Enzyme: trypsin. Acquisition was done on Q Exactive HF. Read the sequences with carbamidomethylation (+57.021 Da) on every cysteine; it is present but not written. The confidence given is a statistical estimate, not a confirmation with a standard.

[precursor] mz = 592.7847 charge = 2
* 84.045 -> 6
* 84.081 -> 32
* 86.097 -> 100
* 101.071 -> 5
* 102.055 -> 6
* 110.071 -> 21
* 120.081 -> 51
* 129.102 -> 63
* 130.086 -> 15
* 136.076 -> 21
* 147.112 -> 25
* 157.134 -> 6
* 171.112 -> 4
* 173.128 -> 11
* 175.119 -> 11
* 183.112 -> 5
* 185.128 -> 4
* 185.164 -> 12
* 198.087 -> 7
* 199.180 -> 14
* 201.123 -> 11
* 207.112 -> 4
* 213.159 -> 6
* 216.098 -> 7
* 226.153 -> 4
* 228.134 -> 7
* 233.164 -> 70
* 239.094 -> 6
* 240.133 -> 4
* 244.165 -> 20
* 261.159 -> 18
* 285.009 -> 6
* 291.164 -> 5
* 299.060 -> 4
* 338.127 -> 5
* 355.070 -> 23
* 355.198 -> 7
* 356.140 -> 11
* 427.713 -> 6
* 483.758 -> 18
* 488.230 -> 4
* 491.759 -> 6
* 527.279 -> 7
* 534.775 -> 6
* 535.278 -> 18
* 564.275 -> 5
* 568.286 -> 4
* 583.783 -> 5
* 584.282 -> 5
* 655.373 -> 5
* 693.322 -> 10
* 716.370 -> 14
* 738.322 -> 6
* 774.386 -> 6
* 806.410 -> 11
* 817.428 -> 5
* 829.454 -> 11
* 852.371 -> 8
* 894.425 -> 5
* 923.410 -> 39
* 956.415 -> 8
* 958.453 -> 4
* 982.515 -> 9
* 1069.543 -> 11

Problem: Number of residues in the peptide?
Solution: Residues: 11.

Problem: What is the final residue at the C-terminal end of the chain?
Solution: K, lysine.

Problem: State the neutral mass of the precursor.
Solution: In daltons, 1183.555, from (m/z − 1.00728) × 2.

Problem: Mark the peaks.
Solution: 147.11 (y1), 564.28 (y5), 693.32 (y6), 806.41 (y7), 216.10 (b3), 129.10 (y1-H2O), 130.09 (y1-NH3), 198.09 (b3-H2O), 583.78 (precursor-H2O++), 84.05 (imm(E-H2O)), 84.08 (imm(K-NH3)), 86.10 (imm(L/I)), 101.07 (imm(Q)), 102.06 (imm(E)), 136.08 (imm(Y)), 584.28 (precursor-H2O++ iso1)

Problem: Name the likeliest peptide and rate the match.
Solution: {"GSAYIEMGQTK": "probable"}